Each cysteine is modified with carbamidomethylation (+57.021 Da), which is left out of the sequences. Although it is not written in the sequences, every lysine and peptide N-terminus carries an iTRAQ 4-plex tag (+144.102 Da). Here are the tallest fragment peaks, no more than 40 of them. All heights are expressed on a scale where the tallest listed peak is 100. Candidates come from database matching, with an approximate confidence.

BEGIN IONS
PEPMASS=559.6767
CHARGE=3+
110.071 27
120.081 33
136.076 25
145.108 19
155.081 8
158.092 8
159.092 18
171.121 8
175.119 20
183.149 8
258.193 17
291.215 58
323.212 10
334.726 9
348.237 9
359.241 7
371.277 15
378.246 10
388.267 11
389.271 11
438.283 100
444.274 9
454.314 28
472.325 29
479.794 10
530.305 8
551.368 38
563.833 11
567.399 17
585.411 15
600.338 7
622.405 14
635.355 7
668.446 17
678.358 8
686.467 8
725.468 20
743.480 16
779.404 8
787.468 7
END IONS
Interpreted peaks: 291.215 = y1 +K; 438.283 = y2 +F; 551.368 = y3 +I; 622.405 = y4 +A; 258.193 = b1 +I; 371.277 = b2 +I; 472.325 = b3 +T; 585.411 = b4 +L; 743.480 = b6 +TG; 454.314 = b3-18; 567.399 = b4-18; 668.446 = b5-18; 725.468 = b6-18; 155.081 = GP internal; 120.081 = F immonium; 145.108 = intact tag
Proposed sequence: IITLTGPTNAIFK, probability 99%
Mods: only the fixed ones; Monoisotopic mass: 1676.0116 Da; Error: -2.0 ppm; Bond coverage: 9 of 12; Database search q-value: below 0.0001; Source protein: Poly(rC)-binding protein 1 (Pcbp1, P60335); Protein positions: 58-70; Species: Mus musculus; Neutral mass: 1676.008 Da; Order not fixed by the main ion series: T5-G6, P7-N9

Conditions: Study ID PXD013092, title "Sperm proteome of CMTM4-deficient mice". Sampled organism(s): Mus musculus. The sample: material: sperm; itraq mix: Cmtm4 knockout and wild type. The digest was prepared with trypsin. Recorded on Q Exactive.